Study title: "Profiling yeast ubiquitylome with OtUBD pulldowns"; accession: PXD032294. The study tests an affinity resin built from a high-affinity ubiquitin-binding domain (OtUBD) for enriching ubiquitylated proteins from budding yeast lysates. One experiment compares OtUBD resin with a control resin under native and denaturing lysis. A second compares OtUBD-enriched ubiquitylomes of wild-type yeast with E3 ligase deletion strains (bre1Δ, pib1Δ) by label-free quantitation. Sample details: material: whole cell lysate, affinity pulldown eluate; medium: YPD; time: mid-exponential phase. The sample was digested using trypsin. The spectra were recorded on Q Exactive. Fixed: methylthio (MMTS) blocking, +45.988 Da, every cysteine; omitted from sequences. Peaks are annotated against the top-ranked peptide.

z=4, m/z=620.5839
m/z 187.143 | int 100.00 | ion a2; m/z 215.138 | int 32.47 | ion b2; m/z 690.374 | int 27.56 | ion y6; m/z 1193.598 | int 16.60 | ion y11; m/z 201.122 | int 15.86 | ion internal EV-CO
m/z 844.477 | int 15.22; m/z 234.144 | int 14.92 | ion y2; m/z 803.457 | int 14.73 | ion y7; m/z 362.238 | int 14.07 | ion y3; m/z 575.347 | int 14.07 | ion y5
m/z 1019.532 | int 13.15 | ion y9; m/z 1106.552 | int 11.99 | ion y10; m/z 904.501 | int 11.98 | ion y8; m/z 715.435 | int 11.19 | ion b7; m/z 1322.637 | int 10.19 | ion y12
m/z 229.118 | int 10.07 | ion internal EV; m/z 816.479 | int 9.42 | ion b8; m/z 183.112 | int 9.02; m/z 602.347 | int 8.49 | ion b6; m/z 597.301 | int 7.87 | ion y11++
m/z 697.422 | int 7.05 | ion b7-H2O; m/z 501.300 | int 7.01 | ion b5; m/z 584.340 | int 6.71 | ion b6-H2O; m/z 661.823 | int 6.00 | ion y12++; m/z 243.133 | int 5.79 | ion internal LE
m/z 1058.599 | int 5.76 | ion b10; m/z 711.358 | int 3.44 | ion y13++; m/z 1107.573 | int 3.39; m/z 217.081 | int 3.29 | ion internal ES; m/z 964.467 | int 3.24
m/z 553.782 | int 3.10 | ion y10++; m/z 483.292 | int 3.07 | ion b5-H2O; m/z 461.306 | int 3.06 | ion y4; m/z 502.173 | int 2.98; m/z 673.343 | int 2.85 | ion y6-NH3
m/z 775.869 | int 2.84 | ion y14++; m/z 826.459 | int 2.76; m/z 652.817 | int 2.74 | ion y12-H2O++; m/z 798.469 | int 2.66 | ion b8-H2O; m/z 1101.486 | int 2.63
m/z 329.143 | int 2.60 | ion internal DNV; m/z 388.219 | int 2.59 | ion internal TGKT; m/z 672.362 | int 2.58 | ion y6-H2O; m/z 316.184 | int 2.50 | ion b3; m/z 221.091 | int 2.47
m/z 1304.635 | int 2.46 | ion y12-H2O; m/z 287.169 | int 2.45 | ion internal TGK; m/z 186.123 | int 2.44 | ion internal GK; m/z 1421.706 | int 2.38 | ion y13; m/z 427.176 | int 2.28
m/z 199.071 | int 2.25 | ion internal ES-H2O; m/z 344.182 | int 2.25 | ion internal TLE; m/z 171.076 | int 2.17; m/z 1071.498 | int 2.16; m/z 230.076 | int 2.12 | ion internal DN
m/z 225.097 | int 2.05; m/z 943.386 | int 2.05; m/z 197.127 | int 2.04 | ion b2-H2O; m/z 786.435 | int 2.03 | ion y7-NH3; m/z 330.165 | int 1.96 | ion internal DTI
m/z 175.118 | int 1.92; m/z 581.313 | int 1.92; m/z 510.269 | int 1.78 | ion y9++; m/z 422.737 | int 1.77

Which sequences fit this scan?
TLTGKTITLEVESSDTIDNVKSK (0.99)

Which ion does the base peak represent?
The peak at m/z 187.143 belongs to a2, i.e. the first 2 residues (TL), charge 1+, minus CO.